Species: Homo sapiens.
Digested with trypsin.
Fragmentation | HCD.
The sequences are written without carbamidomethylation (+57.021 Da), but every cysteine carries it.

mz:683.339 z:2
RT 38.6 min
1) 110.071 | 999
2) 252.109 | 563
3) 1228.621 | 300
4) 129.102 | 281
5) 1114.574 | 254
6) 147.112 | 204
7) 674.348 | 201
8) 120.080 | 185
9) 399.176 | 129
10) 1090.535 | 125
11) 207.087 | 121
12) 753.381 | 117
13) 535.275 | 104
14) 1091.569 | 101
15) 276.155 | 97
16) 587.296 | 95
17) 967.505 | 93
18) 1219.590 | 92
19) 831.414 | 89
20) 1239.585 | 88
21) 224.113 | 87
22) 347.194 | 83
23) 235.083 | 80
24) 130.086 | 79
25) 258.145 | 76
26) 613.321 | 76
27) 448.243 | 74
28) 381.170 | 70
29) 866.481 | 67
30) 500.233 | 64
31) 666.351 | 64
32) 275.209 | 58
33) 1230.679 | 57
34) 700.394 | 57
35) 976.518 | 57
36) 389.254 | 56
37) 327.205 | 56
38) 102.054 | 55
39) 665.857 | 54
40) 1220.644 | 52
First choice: HNFTLAFSTAEK
ID confidence: good, 90%
Modified residues: none | Chemical formula: C62H92N16O19 | Backbone bonds with an ion: 10 of 11 | Measured neutral mass: 1364.663 Da | Order not fixed by the main ion series: A6-F7
Explained peaks: y1 at 147.112, y2 at 276.155, y3 at 347.194, y4 at 448.243, y5 at 535.275, y7 at 753.381, y9 at 967.505, y10 at 1114.574, y11 at 1228.621, b2 at 252.109, b3 at 399.176, b4 at 500.233, b5 at 613.321, b7 at 831.414, b10 at 1090.535, b11 at 1219.590, y1-H2O at 129.102, y1-NH3 at 130.086, y2-H2O at 258.145, b2-NH3 at 235.083, b3-H2O at 381.170, a2 at 224.113, precursor-H2O^2+ at 674.348, imm. E at 102.054, imm. H at 110.071, imm. F at 120.080